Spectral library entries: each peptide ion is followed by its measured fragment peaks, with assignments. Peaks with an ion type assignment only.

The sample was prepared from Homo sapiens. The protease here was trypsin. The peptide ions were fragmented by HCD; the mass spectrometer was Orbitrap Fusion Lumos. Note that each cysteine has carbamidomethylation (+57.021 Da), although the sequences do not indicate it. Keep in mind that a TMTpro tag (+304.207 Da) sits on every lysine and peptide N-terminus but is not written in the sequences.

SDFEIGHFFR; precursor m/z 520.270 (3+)
663.336 [999] [y_5]  507.274 [868] [b_2]  783.385 [798] [b_4]  654.342 [579] [b_3]  120.081 [451] [imm(F)]
776.420 [444] [y_6]  469.256 [437] [y_3]  303.661 [287] [y_4++]  606.315 [251] [y_4]  110.071 [230] [imm(H)]
332.172 [199] [y_5++]  755.390 [176] [a_4]  175.119 [175] [y_1]  905.462 [149] [y_7]  953.490 [140] [b_6]
195.088 [139] [int(GH)]  342.156 [138] [int(GHF)]  322.188 [120] [y_2]  626.348 [102] [a_3]  1052.531 [83] [y_8]
388.714 [78] [y_6++]  167.093 [68] [int(GH-CO)]  646.310 [67] [y_5-NH3]  896.468 [65] [b_5]  392.247 [61] [b_1]
1167.558 [60] [y_9]  285.135 [59] [int(HF)]  887.452 [53] [y_7-H2O]  452.230 [51] [y_3-NH3]  305.215 [46] [cleaved tag]
308.172 [45] [int(IGH)]  444.230 [41] [y_7-H2O++]  305.161 [36] [y_2-NH3]  277.118 [34] [int(FE)]  589.289 [30] [y_4-NH3]
257.140 [30] [int(HF-CO)]  455.240 [29] [int(IGHF)]  158.092 [27] [y_1-NH3]  489.224 [25] [int(GHFF)]  759.393 [24] [y_6-NH3]
295.144 [22] [y_4-NH3++]  249.124 [21] [int(FE-CO)]
Match probability: 0.99

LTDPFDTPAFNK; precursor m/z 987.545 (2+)
634.374 [999] [b_3]  880.522 [604] [y_5]  1340.717 [582] [y_9]  993.522 [460] [b_6]  981.569 [377] [y_6]
418.299 [355] [b_1]  565.363 [236] [y_2]  451.321 [232] [y_1]  305.214 [205] [cleaved tag]  519.347 [191] [b_2]
1094.569 [185] [b_7]  712.432 [151] [y_3]  390.304 [135] [a_1]  1096.600 [81] [y_7]  1556.799 [71] [y_11]
878.496 [67] [b_5]  1076.560 [64] [b_7-H2O]  1323.698 [62] [y_9-NH3]  1455.745 [52] [y_10]  863.492 [52] [y_5-NH3]
1523.783 [51] [b_11]  850.499 [50] [a_5]  1262.656 [49] [b_9]  120.081 [48] [imm(F)]  616.361 [47] [b_3-H2O]
1409.720 [44] [b_10]
Match probability: 0.99